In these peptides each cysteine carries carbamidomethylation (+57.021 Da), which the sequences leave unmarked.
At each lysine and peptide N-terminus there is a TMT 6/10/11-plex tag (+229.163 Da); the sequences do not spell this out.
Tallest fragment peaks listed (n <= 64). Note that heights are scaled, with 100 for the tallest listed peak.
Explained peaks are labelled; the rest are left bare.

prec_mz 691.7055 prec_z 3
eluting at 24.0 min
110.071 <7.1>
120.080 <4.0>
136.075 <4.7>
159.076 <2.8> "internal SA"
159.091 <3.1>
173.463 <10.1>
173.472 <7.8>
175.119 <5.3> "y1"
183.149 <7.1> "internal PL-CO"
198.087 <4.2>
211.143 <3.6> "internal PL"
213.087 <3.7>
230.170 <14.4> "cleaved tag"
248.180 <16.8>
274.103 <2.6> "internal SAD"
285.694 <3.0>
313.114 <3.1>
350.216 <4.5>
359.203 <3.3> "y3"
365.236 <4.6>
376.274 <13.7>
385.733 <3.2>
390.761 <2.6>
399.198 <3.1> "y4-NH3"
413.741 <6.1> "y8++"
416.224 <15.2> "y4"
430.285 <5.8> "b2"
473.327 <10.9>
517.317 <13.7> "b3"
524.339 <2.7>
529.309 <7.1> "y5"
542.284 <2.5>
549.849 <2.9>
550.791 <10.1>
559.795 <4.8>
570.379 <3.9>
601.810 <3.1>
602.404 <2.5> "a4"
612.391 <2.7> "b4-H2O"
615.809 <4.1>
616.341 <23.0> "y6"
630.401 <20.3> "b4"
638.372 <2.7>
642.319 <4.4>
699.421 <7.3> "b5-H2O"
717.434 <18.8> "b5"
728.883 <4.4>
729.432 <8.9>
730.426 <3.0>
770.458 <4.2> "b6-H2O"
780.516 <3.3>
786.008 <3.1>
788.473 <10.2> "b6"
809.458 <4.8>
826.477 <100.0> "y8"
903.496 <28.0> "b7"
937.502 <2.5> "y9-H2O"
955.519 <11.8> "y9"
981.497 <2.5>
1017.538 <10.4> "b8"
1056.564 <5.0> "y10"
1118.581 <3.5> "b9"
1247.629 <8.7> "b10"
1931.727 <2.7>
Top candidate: SISISADNTEPLSLGPSR (high, 99%)
Formula: C85[13C]4H150N23[15N]O32 | Calculated mass: 2072.0953 Da | Precursor neutral mass: 2072.095 Da | Residues the ladder does not order: S1-I2, P11-L12, P16-S17

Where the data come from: Taxonomy: Thermochaetoides thermophila. The sample: strain: CGMCC 3.17990; material: mycelium; medium: CCM medium; time: 3 days growth; temperature: 30, 50 and 55 °C mixed in one TMT set; fraction: 3. Proteins were digested with trypsin. These are HCD spectra acquired on Q Exactive Plus.